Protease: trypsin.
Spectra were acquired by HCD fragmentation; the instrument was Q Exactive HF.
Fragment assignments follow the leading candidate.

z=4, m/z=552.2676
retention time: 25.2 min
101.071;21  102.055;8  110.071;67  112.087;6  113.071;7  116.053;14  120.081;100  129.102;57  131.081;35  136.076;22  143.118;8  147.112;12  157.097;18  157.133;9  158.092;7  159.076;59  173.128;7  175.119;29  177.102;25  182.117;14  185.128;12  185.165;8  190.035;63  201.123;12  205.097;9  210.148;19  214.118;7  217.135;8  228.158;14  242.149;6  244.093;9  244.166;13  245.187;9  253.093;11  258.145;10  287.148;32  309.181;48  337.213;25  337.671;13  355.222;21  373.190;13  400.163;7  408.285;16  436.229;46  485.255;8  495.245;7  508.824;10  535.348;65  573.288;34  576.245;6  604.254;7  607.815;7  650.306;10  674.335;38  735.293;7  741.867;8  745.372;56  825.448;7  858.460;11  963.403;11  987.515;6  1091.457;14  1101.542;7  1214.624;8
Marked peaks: 175.119 y1, 436.229 y4, 573.288 y5, 287.148 y5(2+), 674.335 y6, 337.671 y6(2+), 745.372 y7, 373.190 y7(2+), 858.460 y8, 1101.542 y10, 1214.624 y11, 607.815 y11(2+), 741.867 y13(2+), 650.306 y17(3+), 159.076 b2, 258.145 b3, 158.092 y1-NH3, 131.081 a2, 129.102 int(GV-CO), 157.097 int(GV), 157.133 int(IA-CO), 177.102 int(GF-CO), 185.128 int(IA), 205.097 int(GF), 214.118 int(GVG), 242.149 int(QI), 244.093 int(DQ), 253.093 int(DH), 400.163 int(FDH), 101.071 Q immonium, 110.071 H immonium, 112.087 R-NH3 immonium, 120.081 F immonium
Possible sequences:
1. TGVGFFDHMLDQIATHGGFR [high, 99%]
PTMs: none | Error: -0.6 ppm | Matched intensity: 61% | Bond coverage: 11 of 19 | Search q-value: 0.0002 | Observed mass: 2205.041 Da | Residues the ladder does not order: T1-G2, G4-D7, H8-M9, D11-Q12, G17-F19